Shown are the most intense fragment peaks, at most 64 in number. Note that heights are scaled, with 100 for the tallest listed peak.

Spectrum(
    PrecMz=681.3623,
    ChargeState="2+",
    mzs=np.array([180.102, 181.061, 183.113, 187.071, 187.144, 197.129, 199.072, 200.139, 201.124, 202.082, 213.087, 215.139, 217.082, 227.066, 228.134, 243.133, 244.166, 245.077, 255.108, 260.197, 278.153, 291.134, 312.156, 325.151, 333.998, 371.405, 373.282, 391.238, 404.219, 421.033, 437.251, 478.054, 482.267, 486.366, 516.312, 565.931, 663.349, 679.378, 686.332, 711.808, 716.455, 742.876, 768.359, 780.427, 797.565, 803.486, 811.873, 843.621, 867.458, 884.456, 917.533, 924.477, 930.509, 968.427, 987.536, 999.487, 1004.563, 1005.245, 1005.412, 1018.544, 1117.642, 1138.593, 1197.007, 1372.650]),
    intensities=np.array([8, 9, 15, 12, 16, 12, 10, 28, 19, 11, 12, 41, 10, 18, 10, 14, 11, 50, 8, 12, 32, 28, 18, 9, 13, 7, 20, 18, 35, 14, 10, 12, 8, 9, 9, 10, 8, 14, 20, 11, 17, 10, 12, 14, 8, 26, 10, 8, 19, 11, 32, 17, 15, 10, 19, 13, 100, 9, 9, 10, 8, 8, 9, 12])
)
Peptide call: EDISNSTEILLK 99%
Modifications: none; Monoisotopic mass: 1360.7086 Da; Source protein: Importin alpha re-exporter (CSE1, P33307); Species: Saccharomyces cerevisiae
Fragment ions: y2 260.20 | y3 373.28 | y4 486.37 | y6 716.46 | y7 803.49 | y8 917.53 | y9 1004.56 | y10 1117.64 | b2 245.08 | y9-NH3 987.54 | b2-H2O 227.07 | a2 217.08

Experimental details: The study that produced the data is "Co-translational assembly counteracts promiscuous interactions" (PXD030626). The sample under study is from Saccharomyces cerevisiae. Strep-Tactin affinity pull-down eluates reduced (TCEP), alkylated (IAA), S-trap tryptic digestion, OASIS desalting; nano-LC C18 (50 cm) 90 min gradient, data-dependent HCD on Orbitrap Fusion Lumos. Recorded for this sample: material: affinity pull-down eluate. Protein cleavage by trypsin. Which instrument? Orbitrap Fusion Lumos. Processing: isotope clusters collapsed and converted to charge 1; other peaks left as measured.